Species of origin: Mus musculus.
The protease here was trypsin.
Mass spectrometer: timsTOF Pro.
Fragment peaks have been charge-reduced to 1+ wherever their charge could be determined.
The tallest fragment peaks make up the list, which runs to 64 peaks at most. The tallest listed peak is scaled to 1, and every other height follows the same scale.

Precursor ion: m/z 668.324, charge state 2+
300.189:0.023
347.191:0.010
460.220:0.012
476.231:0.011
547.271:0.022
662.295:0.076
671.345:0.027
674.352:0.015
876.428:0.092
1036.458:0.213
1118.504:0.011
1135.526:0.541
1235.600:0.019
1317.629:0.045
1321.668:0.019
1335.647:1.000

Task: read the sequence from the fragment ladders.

Converting the precursor at m/z 668.324 (2+) to neutral mass gives 1334.633 Da.

y series (read from the C-terminus; start 19.018, water plus a proton):
y ion 347.191: +328.173 = an open gap
y ion 476.231: +129.040 = E
y ion 547.271: +71.040 = A
y ion 662.295: +115.024 = D
y ion 876.428: +214.133 = a gap consistent with L/I + T
y ion 1036.458: +160.030 = C(+57.02)
y ion 1135.526: +99.068 = V
Final y -> MH+: 200.11 = a gap consistent with L/I + S, or T + V

b series, N-terminal end first, starting from the mass of a proton (1.007):
b ion 300.189: +299.182 = a gap consistent with L/I + W
b ion 460.220: +160.031 = C(+57.02)
b ion 674.352: +214.132 = a gap consistent with L/I + T
b ion 1118.504: +444.152 = an open gap
Last b ion to MH+ minus water: 199.13 = a gap consistent with A + K

Given the precursor mass, the b ion at 1118.504 and the y ion at 347.191 break bonds that are 129.05 apart: E

Reading, N- to C-terminus: [200.11]VC(cam)[214.132]DAEE[199.13] (unresolved stretches are given as masses).

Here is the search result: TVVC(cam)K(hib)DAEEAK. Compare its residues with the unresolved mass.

200.11 = TV (calculated 200.116)
214.132 = K(hib) (calculated 214.132)
199.13 = AK (calculated 199.132)
Whole peptide: calculated 1334.639 Da, measured 1334.633.

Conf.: 0.90
Fragment annotation: b3 = 300.19, y3 = 347.19, b4 = 460.22, y4 = 476.23, y5 = 547.27, y6 = 662.30, b5 = 674.35, y7 = 876.43, y8 = 1036.46, b9 = 1118.50, y9 = 1135.53, p = 1335.65